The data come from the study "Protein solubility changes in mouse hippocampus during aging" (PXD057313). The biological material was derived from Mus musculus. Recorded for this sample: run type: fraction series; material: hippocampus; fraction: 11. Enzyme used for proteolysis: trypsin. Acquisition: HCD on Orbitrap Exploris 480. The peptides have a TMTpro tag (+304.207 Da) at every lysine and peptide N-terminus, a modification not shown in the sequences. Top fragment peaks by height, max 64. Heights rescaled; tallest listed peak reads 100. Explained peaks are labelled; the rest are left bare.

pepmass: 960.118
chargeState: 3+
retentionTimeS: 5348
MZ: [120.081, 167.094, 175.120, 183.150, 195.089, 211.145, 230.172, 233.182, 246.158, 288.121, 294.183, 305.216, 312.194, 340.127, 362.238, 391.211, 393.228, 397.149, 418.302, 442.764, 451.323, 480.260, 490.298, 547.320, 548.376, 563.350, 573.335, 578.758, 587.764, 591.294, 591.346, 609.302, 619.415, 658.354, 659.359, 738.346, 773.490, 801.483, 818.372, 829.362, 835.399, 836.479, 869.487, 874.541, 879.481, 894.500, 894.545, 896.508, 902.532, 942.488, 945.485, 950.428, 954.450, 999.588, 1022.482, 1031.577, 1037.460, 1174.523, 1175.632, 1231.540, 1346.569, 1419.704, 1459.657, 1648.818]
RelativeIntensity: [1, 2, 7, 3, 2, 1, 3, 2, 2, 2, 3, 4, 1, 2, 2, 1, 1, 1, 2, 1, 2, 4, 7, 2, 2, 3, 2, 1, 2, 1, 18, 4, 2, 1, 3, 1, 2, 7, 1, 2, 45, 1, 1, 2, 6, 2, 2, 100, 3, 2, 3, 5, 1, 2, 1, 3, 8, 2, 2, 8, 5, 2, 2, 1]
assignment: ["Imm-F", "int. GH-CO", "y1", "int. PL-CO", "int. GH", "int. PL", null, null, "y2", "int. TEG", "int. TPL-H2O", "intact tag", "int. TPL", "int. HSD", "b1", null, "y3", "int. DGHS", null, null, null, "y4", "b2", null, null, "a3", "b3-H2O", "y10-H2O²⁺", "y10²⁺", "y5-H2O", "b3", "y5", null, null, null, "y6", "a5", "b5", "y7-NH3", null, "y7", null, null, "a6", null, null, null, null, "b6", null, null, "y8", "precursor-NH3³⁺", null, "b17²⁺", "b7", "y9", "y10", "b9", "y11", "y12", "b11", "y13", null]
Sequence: GQTPLTEGSEDLDGHSDPEESFAR
How sure: 99%
Modified residues: only the fixed ones
Chemical formula: C114[13C]7H185N31[15N]2O48
Monoisotopic mass: 2877.3225 Da
Explained intensity: 55%
Backbone bonds with an ion: 20 of 23
From protein: Reticulophagy regulator 3 (Retreg3, Q9CQV4)
Species: Mus musculus
Precursor neutral mass: 2877.332 Da
Order taken from the database: P4-L5, G8-S9, E10-D11